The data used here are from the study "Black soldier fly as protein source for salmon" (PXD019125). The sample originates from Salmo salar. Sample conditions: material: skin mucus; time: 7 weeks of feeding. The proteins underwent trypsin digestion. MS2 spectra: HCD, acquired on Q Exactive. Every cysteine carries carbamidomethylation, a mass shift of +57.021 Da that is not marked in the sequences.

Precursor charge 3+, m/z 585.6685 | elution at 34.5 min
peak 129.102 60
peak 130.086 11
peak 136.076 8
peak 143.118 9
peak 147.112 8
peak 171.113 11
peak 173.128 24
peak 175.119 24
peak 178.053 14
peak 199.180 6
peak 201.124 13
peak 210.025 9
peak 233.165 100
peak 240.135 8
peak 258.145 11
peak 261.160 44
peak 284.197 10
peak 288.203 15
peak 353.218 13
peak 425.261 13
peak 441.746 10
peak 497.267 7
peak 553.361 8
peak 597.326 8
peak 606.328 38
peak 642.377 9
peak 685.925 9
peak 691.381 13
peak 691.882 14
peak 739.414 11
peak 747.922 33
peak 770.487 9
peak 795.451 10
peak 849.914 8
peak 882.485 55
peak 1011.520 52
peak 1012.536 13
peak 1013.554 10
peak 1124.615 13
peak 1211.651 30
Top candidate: FLLGLSLESNQKHLR
P(correct): 99%
Modifications: none
Chemical formula: C79H131N23O22
Theoretical neutral mass: 1753.9839 Da
Precursor error: -0.1 ppm
Explained intensity: 69%
Cleavages seen: 10 of 14
Residues whose order the peaks leave open: F1-L2, G4-L5, L7-E8, N10-Q11
Ion assignments:
ion	m/z
int LG-CO	143.118
int LG	171.113
int LS-CO	173.128
y1	175.119
int LS	201.124
a2	233.165
int GLS-H2O	240.135
int GLS	258.145
b2	261.160
int LLG	284.197
y2	288.203
y3	425.261
y7 2+	441.746
y8-H2O 2+	497.267
y4	553.361
y10-H2O 2+	597.326
y10 2+	606.328
y12 2+	691.381
y12 2+ M+1	691.882
y13-NH3 2+	739.414
y13 2+	747.922
y6	795.451
y7	882.485
y9	1124.615
y10	1211.651